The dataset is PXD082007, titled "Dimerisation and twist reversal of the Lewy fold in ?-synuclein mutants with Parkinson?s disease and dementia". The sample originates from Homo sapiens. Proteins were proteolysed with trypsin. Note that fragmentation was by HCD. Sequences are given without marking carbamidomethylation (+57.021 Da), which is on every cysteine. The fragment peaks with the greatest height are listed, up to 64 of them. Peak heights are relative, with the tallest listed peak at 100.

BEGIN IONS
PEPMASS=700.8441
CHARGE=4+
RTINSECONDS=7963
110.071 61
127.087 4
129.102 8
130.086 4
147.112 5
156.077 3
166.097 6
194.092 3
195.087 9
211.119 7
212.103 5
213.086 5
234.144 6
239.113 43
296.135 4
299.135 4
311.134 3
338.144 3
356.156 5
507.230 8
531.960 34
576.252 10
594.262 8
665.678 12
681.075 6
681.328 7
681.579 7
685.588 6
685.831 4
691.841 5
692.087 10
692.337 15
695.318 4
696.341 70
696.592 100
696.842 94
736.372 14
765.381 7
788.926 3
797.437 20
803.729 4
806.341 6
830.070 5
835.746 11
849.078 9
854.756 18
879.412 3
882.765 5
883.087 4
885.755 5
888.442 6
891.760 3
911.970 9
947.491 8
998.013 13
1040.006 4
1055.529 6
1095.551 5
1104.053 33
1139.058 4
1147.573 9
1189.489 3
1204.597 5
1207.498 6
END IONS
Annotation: 110.071 immonium H, 129.102 y1-H2O, 130.086 y1-NH3, 147.112 y1, 211.119 a2, 212.103 int. PN, 213.086 int. PD, 234.144 y2, 239.113 b2, 296.135 b3, 299.135 int. PNS, 356.156 int. GPNS, 507.230 b5, 531.960 y14^3, 576.252 b6-H2O, 594.262 b6, 665.678 y18^3, 695.318 y6, 696.341 prec-H2O^4, 696.592 prec-NH3^4, 696.842 prec-NH3^4 isotope, 736.372 y20^3, 765.381 y21^3, 788.926 y14-NH3^2, 797.437 y14^2, 806.341 b8, 835.746 y23^3, 854.756 y24^3, 888.442 y25^3, 911.970 y16^2, 947.491 y17^2, 998.013 y18^2, 1055.529 y19^2, 1104.053 y20^2, 1139.058 y21-NH3^2, 1147.573 y21^2, 1189.489 b12-H2O, 1204.597 y22^2, 1207.498 b12
Candidate peptides:
#1 HTGPNSPDTANDGFVRLRGLPFGCSK (0.99)
Modified residues: only the fixed ones | Formula: C120H186N38O38S | Monoisotopic mass: 2799.3511 Da | Matched intensity: 83% | Bond coverage: 14 of 25 | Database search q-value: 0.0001